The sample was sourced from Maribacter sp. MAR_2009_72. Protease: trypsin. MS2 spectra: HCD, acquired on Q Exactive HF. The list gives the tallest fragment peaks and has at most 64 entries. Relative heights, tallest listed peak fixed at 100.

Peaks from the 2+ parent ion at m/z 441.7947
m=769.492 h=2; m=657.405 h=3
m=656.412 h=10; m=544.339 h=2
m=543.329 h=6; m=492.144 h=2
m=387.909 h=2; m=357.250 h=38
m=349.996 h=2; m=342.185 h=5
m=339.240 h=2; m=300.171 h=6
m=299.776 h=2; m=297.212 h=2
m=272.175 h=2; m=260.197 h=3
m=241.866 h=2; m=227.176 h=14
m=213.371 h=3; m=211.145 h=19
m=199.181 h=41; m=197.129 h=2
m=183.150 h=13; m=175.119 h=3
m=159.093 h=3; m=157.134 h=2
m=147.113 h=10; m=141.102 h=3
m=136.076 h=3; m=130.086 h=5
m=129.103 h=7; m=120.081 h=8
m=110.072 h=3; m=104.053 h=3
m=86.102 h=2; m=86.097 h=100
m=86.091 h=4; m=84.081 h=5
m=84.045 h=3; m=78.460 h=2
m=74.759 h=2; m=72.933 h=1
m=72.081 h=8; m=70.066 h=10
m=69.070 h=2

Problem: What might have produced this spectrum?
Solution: LLLWPIK
Conf.: firm

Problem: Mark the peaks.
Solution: [(70.066, "imm(P)"), (84.081, "imm(K-NH3)"), (86.097, "imm(L/I)"), (129.103, "y1-H2O"), (130.086, "y1-NH3"), (147.113, "y1"), (159.093, "imm(W)"), (183.150, "PI-CO internal"), (199.181, "a2"), (211.145, "PI internal"), (227.176, "b2"), (260.197, "y2"), (272.175, "LW-CO internal"), (300.171, "LW internal"), (339.240, "y3-H2O"), (357.250, "y3"), (543.329, "y4"), (656.412, "y5"), (769.492, "y6")]

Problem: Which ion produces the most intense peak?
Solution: The ion imm(L/I) gives the peak at m/z 86.097; it corresponds to the immonium ion of leucine or isoleucine.

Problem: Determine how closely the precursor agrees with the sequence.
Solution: From the calculated m/z, 441.7942, an error of +1.1 ppm follows.

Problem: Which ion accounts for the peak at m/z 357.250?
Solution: You are looking at y3 at m/z 357.250, which corresponds to the last 3 residues (PIK), charge 1+.